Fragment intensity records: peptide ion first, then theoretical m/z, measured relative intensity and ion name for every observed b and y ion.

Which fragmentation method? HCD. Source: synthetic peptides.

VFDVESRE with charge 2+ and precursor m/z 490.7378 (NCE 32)
- (247.144;9) (b2)
- (362.171;12) (b3)
- (391.194;21) (y3)
- (520.236;21) (y4)
- (619.305;37) (y5)
- (734.332;100) (y6)
- (881.400;33) (y7)

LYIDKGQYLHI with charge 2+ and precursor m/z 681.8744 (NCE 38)
- (132.102;4) (y1)
- (269.161;100) (y2)
- (277.155;54) (b2)
- (382.245;11) (y3)
- (545.308;13) (y4)
- (730.388;20) (y6)
- (818.441;15) (b7)
- (858.483;16) (y7)
- (973.510;21) (y8)
- (981.504;9) (b8)
- (1086.594;8) (y9)

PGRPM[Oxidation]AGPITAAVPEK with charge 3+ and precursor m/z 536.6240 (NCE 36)
- (147.113;11) (y1)
- (155.081;3) (b2)
- (276.155;6) (y2)
- (278.139;8) (b5^2)
- (311.183;4) (b3)
- (313.658;5) (b6^2)
- (342.168;41) (b7^2)
- (373.208;100) (y3)
- (390.695;21) (b8^2)
- (447.237;7) (b9^2)
- (463.271;2) (y9^2)
- (472.277;9) (y4)
- (497.761;6) (b10^2)
- (533.279;6) (b11^2)
- (543.314;9) (y5)
- (555.271;5) (b5)
- (568.798;3) (b12^2)
- (614.351;12) (y6)
- (626.308;5) (b6)
- (683.329;47) (b7)
- (715.398;23) (y7)
- (828.483;4) (y8)
- (893.466;7) (b9)
- (925.535;3) (y9)
- (1136.588;2) (b12)

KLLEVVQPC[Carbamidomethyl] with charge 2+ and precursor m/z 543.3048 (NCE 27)
- (179.048;13) (y1)
- (242.186;12) (b2)
- (276.101;100) (y2)
- (355.270;2) (b3)
- (404.160;2) (y3)
- (484.313;2) (b4)
- (583.381;9) (b5)
- (682.450;12) (b6)
- (810.508;36) (b7)

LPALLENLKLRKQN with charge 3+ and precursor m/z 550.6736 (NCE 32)
- (133.061;3) (y1)
- (211.144;10) (b2)
- (261.119;2) (y2)
- (282.181;14) (b3)
- (389.214;2) (y3)
- (395.265;3) (b4)
- (507.314;17) (y8^2)
- (545.315;7) (y4)
- (571.836;14) (y9^2)
- (628.378;32) (y10^2)
- (658.399;10) (y5)
- (684.920;63) (y11^2)
- (720.438;100) (y12^2)
- (751.435;3) (b7)
- (768.965;56) (y13^2)
- (786.494;8) (y6)
- (899.578;3) (y7)
- (1013.621;3) (y8)
- (1142.664;3) (y9)

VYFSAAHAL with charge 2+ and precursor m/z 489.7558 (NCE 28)
- (132.102;2) (y1)
- (203.139;1) (y2)
- (263.139;43) (b2)
- (340.198;27) (y3)
- (358.690;4) (y7^2)
- (410.207;3) (b3)
- (411.235;9) (y4)
- (440.222;2) (y8^2)
- (482.272;12) (y5)
- (569.304;43) (y6)
- (716.373;100) (y7)
- (879.436;21) (y8)

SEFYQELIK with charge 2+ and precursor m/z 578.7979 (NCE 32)
- (147.113;20) (y1)
- (217.082;100) (b2)
- (260.197;12) (y2)
- (364.150;13) (b3)
- (373.281;13) (y3)
- (397.226;3) (y6^2)
- (470.761;7) (y7^2)
- (502.324;18) (y4)
- (630.382;39) (y5)
- (784.315;1) (b6)
- (793.445;61) (y6)
- (940.514;73) (y7)
- (1069.556;1) (y8)

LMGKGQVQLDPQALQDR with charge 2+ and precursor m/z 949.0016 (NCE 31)
- (175.119;8) (y1)
- (245.132;3) (b2)
- (290.146;3) (y2)
- (302.153;1) (b3)
- (418.204;6) (y3)
- (430.248;4) (b4)
- (487.270;4) (b5)
- (531.289;4) (y4)
- (602.326;4) (y5)
- (615.328;9) (b6)
- (714.397;12) (b7)
- (798.429;7) (y14^2)
- (826.939;20) (y15^2)
- (827.437;100) (y7)
- (842.455;5) (b8)
- (892.460;5) (y16^2)
- (942.464;15) (y8)
- (955.539;5) (b9)
- (1055.548;12) (y9)
- (1070.566;23) (b10)
- (1183.607;20) (y10)
- (1282.675;11) (y11)
- (1410.734;2) (y12)
- (1467.755;13) (y13)

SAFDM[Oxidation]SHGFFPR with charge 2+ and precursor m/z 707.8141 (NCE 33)
- (159.076;31) (b2)
- (175.119;23) (y1)
- (272.172;53) (y2)
- (306.145;10) (b3)
- (380.698;25) (y6^2)
- (419.240;37) (y3)
- (421.172;17) (b4)
- (424.214;7) (y7^2)
- (497.732;27) (y8^2)
- (555.245;31) (y9^2)
- (566.309;23) (y4)
- (568.207;3) (b5)
- (623.330;100) (y5)
- (628.779;45) (y10^2)
- (664.298;13) (y11^2)
- (760.389;57) (y6)
- (792.298;6) (b7)
- (847.421;59) (y7)
- (849.320;5) (b8)
- (994.456;10) (y8)
- (996.388;8) (b9)
- (1109.483;18) (y9)
- (1143.456;6) (b10)
- (1256.552;6) (y10)

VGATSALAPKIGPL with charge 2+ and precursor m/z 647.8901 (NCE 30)
- (157.097;14) (b2)
- (228.134;13) (b3)
- (229.155;13) (y2)
- (286.176;8) (y3)
- (329.182;10) (b4)
- (399.260;5) (y4)
- (416.214;2) (b5)
- (487.251;9) (b6)
- (527.355;6) (y5)
- (600.335;5) (b7)
- (624.408;100) (y6)
- (671.372;6) (b8)
- (695.445;56) (y7)
- (808.529;41) (y8)
- (879.566;23) (y9)
- (966.598;26) (y10)
- (1009.604;4) (b11)
- (1066.625;2) (b12)
- (1067.646;7) (y11)
- (1195.704;1) (y13)

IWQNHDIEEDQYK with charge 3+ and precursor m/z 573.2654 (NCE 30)
- (147.113;25) (y1)
- (300.171;20) (b2)
- (310.176;17) (y2)
- (397.683;4) (b6^2)
- (438.235;12) (y3)
- (553.262;11) (y4)
- (588.762;18) (y9^2)
- (645.784;17) (y10^2)
- (682.304;17) (y5)
- (709.813;21) (y11^2)
- (794.358;39) (b6)
- (802.852;100) (y12^2)
- (811.347;28) (y6)
- (924.431;17) (y7)
- (1039.458;19) (y8)
- (1176.517;9) (y9)
- (1290.560;4) (y10)